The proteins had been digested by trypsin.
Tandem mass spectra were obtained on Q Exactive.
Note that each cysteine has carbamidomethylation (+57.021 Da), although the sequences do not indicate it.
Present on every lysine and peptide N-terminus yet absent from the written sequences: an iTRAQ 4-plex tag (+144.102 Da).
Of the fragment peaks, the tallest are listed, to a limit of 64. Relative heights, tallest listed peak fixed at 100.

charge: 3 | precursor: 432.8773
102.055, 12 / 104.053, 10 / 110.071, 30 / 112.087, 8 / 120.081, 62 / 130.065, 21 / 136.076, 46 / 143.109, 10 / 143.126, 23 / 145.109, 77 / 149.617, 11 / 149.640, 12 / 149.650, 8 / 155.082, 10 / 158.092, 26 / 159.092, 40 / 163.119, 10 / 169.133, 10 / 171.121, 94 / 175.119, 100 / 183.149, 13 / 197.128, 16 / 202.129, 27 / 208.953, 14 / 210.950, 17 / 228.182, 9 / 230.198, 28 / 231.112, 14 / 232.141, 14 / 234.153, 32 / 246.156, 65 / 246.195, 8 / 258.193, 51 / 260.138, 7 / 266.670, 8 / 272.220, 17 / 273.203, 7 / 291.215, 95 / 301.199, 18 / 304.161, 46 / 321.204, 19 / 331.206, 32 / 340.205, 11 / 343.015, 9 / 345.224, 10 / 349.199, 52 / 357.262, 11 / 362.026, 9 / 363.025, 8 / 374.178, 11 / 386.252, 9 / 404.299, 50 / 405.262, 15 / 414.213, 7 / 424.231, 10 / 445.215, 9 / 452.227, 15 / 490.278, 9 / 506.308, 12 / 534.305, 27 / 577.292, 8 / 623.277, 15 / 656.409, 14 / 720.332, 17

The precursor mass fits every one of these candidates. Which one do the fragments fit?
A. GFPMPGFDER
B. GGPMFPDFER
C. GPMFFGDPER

Candidate A. The b and y ions that match come to 7 for A, 3 for B and 5 for C.

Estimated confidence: almost certain
Ions assigned: 102.055 [Imm-E]; 104.053 [Imm-M]; 112.087 [Imm-R-NH3]; 120.081 [Imm-F]; 145.109 [intact tag]; 158.092 [y1-NH3]; 175.119 [y1]; 202.129 [b1]; 304.161 [y2]; 321.204 [a2]; 349.199 [b2]; 577.292 [b4]; 623.277 [y5]; 720.332 [y6]